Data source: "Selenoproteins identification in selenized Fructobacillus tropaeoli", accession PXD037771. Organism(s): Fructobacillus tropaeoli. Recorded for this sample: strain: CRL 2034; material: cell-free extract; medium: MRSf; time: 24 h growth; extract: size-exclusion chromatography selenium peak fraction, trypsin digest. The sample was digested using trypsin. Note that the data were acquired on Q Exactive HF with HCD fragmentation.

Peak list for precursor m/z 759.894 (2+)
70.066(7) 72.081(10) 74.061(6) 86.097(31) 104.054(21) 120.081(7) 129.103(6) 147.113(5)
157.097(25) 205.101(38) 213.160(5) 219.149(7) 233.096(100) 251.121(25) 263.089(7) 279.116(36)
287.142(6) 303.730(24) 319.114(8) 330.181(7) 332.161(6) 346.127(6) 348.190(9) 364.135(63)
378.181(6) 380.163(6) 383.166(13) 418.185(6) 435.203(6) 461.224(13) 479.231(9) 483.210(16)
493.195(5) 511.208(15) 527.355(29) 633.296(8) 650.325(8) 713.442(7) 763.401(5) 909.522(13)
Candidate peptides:
  TMMFVPGNNPGLIK (0.90)
Molecular formula: C68H111N17O18S2
Explained intensity: 73%
Observed mass: 1517.773 Da
Residues whose order the peaks leave open: T1-M2, P6-N9, P10-I13
Annotated peaks: b2 = 233.10; b3 = 364.14; a2 = 205.10; internal MF = 279.12; immonium L/I = 86.10; y5 = 527.36; internal MF-CO = 251.12; immonium M = 104.05; a4 = 483.21; b4 = 511.21; y9 = 909.52; internal PGNN = 383.17; immonium V = 72.08; internal MM = 263.09; immonium P = 70.07; immonium F = 120.08; b3-H2O = 346.13; a1 = 74.06; y1-H2O = 129.10; b4-H2O = 493.20; y1 = 147.11